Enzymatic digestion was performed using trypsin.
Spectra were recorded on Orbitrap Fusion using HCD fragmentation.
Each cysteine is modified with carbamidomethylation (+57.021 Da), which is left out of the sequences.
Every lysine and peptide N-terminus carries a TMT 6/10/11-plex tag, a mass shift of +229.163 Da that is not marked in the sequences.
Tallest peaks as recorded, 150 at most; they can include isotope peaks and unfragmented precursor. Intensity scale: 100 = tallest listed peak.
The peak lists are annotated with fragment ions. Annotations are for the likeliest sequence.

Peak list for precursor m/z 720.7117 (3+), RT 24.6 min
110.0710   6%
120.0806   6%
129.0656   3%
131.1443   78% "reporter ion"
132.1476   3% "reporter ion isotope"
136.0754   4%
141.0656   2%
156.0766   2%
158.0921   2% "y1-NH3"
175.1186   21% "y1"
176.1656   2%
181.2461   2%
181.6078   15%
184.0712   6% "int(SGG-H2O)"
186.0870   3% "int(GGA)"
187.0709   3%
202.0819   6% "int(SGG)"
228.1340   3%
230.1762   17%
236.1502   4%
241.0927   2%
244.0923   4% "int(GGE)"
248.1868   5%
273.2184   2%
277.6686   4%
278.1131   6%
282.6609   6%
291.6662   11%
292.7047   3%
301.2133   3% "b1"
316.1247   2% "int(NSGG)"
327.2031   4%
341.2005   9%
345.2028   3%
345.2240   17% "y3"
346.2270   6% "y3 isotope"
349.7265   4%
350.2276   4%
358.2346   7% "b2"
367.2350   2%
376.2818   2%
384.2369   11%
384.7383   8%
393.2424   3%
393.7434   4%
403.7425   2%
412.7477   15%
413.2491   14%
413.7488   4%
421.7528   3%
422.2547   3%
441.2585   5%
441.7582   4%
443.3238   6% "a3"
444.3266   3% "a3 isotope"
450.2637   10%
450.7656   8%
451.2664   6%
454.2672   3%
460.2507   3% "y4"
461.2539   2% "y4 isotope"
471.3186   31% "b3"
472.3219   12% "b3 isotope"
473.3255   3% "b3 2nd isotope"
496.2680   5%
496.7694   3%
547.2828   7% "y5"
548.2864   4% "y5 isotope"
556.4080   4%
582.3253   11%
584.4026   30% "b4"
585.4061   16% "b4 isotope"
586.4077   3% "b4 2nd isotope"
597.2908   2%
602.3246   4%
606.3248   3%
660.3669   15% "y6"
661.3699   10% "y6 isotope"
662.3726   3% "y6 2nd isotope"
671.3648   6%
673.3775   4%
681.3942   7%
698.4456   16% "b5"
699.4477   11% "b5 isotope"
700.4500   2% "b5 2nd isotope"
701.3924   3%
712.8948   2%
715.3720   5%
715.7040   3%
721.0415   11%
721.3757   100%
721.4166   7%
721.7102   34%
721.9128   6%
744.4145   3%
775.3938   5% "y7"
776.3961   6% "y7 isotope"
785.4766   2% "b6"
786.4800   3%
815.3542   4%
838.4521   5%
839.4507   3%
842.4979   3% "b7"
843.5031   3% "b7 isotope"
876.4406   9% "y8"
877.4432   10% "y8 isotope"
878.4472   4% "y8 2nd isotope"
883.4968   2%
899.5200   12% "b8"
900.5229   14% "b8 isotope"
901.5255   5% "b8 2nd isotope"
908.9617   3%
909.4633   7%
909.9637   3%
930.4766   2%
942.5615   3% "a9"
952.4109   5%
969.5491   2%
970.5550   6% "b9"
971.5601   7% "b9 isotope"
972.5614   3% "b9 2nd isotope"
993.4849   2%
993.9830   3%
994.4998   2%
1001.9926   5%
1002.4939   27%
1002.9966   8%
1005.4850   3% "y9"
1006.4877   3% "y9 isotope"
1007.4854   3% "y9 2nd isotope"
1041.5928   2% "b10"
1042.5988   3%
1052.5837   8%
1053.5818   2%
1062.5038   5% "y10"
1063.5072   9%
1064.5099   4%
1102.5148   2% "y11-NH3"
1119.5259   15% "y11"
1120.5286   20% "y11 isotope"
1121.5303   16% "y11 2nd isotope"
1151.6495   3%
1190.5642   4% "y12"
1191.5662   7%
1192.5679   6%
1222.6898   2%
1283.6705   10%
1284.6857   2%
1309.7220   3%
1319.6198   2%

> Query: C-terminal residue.
The residue is arginine (R).

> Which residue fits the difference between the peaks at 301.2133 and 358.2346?
The separation is 57.0213, consistent with glycine (G) at residue mass 57.0215.

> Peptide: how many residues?
A total of 21 residues.

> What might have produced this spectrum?
AGLINSGGAAGGETDLSDAVR
Probability correct: 0.99

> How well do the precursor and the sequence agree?
The calculated m/z equals 720.7080; accordingly, the error equals +5.2 ppm.